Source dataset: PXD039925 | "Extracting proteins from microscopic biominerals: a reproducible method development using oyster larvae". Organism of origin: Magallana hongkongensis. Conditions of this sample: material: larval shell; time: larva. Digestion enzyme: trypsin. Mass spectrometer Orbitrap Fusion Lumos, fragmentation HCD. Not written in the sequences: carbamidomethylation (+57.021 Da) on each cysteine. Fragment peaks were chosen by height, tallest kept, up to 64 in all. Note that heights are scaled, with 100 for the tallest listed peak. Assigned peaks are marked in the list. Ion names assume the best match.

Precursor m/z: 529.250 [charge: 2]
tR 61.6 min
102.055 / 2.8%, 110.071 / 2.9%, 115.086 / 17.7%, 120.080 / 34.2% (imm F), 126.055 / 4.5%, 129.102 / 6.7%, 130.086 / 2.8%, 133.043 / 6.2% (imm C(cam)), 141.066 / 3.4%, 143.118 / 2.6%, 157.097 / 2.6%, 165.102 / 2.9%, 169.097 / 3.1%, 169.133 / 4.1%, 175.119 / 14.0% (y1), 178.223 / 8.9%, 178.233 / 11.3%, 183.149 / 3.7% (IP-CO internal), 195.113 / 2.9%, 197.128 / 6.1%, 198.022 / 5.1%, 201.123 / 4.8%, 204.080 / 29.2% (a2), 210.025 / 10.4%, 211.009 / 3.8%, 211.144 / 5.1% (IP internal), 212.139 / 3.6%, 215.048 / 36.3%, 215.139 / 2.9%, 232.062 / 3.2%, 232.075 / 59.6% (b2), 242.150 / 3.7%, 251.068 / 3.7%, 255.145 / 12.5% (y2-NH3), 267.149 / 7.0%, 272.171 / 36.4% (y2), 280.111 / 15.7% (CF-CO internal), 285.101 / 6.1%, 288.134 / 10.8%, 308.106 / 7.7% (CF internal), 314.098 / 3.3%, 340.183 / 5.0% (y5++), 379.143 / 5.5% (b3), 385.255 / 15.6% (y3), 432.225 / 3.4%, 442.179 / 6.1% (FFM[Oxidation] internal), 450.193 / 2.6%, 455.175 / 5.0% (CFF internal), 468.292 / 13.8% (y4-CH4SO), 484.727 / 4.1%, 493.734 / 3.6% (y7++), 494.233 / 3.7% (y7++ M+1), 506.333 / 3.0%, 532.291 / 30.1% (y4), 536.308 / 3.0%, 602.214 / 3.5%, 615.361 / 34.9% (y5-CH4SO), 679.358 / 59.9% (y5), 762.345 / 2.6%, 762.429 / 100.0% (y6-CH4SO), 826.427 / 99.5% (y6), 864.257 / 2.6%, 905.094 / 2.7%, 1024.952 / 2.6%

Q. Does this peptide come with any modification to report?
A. Reportable modification: yes; oxidation on M5.

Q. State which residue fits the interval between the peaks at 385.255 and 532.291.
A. The spacing comes out at 147.036. That corresponds to methionine (M) with oxidation, residue mass 147.035.

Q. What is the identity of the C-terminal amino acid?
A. Residue: arginine (R).

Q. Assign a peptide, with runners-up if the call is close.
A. ACFFM[Oxidation]IPR (prob. 0.99)

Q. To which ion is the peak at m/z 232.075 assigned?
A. That peak, m/z 232.075, is b2: the first 2 residues (AC), charge 1+.